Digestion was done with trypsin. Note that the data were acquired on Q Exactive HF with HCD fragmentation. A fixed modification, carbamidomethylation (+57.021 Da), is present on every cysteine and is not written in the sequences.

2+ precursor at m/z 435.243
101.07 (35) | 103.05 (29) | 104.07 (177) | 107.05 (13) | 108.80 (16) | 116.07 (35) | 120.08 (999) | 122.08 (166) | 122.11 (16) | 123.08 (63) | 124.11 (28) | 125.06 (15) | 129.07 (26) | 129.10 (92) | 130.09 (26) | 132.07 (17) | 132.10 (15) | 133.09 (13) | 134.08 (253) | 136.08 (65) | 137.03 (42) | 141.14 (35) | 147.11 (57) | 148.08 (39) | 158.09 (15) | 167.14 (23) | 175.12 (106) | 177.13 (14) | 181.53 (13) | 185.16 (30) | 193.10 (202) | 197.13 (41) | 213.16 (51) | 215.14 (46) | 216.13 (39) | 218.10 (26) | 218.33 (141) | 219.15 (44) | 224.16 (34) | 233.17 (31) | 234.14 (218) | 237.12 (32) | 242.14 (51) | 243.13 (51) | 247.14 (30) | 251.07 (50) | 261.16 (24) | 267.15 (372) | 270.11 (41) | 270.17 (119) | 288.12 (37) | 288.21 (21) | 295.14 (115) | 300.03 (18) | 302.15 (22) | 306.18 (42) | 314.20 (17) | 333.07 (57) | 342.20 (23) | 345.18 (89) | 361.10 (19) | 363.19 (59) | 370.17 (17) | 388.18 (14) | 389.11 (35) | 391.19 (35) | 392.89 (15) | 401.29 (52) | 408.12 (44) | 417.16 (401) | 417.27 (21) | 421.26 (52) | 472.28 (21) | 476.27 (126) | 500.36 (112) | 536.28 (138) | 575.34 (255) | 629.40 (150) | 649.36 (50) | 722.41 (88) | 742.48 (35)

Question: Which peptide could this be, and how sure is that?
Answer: FFVLESK, probability 99%

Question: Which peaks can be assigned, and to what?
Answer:
- immonium F, 120.08
- a2, 267.15
- y5, 575.34
- y2, 234.14
- y4, 476.27
- b2, 295.14
- y1-H2O, 129.10
- y3-H2O, 345.18
- y6, 722.41
- y3, 363.19
- y1, 147.11
- y2-H2O, 216.13
- y1-NH3, 130.09
- int VLE, 342.20